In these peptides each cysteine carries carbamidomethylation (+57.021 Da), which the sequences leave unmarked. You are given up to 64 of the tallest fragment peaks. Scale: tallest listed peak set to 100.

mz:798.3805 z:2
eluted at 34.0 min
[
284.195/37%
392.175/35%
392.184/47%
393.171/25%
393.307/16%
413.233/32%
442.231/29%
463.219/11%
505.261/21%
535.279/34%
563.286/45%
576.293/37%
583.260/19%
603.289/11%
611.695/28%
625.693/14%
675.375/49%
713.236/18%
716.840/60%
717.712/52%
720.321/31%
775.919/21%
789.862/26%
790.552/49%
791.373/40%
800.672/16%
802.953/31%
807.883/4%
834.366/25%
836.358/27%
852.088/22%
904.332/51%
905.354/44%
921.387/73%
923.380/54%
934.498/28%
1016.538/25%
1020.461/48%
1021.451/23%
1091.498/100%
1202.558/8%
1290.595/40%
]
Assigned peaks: internal IAV at 284.195 | b(3) at 392.184 | internal DLIA at 413.233 | b(4) at 505.261 | b(5) at 576.293 | y(5) at 583.260 | b(6) at 675.375 | y(13)^2 at 716.840 | y(6) at 720.321 | precursor-NH3^2 at 789.862 | y(7) at 834.366 | y(8) at 921.387 | y(9) at 1020.461 | y(10) at 1091.498 | b(12) at 1290.595
ID: YDLIAVSNHYGGMR (99%)
Mods: none; Error: -6.1 ppm; Intensity explained: 46%; Cleavages seen: 9 of 13; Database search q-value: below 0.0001; Observed mass: 1594.746 Da

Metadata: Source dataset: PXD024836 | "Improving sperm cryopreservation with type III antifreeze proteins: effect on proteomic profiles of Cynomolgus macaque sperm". The study asks how antifreeze protein III (AFP III) protects cynomolgus macaque sperm during cryopreservation. Sperm proteomes of three groups were compared: fresh sperm, sperm frozen-thawed without AFP III, and sperm frozen-thawed with 0.1 µg/ml AFP III. The sample: organism: Macaca fascicularis; material: sperm. Enzymatic digestion was performed using trypsin. Instrument of acquisition: timsTOF Pro.